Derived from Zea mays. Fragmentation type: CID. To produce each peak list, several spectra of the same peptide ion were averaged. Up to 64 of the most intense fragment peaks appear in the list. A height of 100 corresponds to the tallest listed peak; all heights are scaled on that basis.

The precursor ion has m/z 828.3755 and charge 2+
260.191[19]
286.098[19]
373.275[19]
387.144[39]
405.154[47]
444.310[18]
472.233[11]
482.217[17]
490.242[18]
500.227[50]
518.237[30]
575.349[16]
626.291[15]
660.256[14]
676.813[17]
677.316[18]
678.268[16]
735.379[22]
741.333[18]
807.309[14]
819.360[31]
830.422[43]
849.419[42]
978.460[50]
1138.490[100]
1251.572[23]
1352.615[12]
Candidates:
1. SSETIC(+57.02)ENC(+57.02)MAILK, probability 0.99
Modified residues: carbamidomethylation on C6 and carbamidomethylation on C9
Elemental formula: C66H114N18O25S3
Calculated mass: 1654.7365 Da
Intensity explained: 91%
Backbone bonds with an ion: 11 of 13
Stretches of unproven order: L13-K14
Annotation: y2 = 260.191 | b3-18 = 286.098 | y3 = 373.275 | b4-18 = 387.144 | b4 = 405.154 | y4 = 444.310 | a5 = 490.242 | b5-18 = 500.227 | b5 = 518.237 | y5 = 575.349 | y10^2 = 626.291 | b6-18 = 660.256 | y11^2 = 676.813 | y11^2 M+1 = 677.316 | b6 = 678.268 | y6 = 735.379 | y12^2 = 741.333 | b7 = 807.309 | p-18^2 = 819.360 | y7 = 849.419 | y8 = 978.460 | y9 = 1138.490 | y10 = 1251.572 | y11 = 1352.615